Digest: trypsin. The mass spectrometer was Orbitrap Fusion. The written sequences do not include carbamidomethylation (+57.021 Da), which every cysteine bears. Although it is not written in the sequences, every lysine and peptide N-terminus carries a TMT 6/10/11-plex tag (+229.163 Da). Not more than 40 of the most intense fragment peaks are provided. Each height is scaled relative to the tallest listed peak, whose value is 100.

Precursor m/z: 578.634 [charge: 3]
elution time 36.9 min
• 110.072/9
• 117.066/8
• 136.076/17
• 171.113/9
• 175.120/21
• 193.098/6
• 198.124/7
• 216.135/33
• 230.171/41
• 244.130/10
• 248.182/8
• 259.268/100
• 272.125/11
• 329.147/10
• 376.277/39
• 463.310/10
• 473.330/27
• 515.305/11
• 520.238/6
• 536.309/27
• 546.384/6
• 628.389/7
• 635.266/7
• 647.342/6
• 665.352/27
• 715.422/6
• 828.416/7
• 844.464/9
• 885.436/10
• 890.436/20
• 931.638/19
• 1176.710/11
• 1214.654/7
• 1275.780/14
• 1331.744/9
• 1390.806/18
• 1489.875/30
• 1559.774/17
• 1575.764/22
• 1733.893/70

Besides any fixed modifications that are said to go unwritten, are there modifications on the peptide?
Nope.

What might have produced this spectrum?
VEGISEVRDETDR
Assignment confidence: very high, 99%

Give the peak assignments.
y1 +R (175.12), y4 +ETD (520.24), y5 +D (635.27), y7 +VR (890.44), b3 +VEG (515.31), b4 +I (628.39), b5 +S (715.42), b6 +E (844.46), b9 +VRD (1214.65), b12 +ETD (1559.77), prec (1733.89), tag ion (230.17)

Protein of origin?
DNA topoisomerase 4 subunit A (parC, Q45066), residues 284 to 296.